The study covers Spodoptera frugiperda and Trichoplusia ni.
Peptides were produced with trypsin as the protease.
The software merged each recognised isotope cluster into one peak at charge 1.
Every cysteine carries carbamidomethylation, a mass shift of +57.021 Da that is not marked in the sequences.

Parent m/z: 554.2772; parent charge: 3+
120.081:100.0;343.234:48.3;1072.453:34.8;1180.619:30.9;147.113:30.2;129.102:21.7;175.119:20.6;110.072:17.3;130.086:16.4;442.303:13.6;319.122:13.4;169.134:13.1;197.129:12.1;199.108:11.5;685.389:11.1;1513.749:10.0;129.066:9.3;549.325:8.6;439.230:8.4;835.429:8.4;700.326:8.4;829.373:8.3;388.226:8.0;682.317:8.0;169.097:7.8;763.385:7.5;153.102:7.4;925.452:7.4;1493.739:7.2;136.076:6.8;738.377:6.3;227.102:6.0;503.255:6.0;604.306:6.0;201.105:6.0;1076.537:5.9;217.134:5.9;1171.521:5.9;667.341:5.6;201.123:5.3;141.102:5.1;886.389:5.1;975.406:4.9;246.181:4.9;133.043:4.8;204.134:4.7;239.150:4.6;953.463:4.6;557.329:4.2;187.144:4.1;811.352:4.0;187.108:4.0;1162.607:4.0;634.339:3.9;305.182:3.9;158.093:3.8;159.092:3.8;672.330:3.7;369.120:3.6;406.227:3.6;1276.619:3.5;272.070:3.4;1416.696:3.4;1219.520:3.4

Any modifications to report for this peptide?
None.

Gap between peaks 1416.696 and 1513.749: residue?
That is a gap of 97.053, so it matches proline (P) (residue mass 97.053).

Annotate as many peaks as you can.
  147.113 y(1)+ +K
  246.181 y(2)+ +V
  343.234 y(3)+ +P
  442.303 y(4)+ +V
  557.329 y(5)+ +D
  685.389 y(7)+ +GA
  1416.696 y(13)+
  1513.749 y(14)+ +P
  1219.520 b(11)+
  129.102 y(1)-H2O+
  130.086 y(1)-NH3+
  217.134 a(2)+
  700.326 internal-PERDTT
  120.081 imm. F

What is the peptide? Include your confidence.
FPERDTTEGADVPVK
Confidence in the match: near certain
Close rivals: none

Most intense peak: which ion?
Ion: imm. F. m/z: 120.081. Corresponds to the immonium ion of phenylalanine.

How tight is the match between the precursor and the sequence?
The theoretical value, m/z 554.2774, yields a relative error of -0.4 ppm.

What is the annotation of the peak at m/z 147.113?
m/z 147.113 is due to y(1)+, that is, the last residue (K), charge 1+.

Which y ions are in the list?
y1, y2, y3, y4, y5, y7, y13 and y14.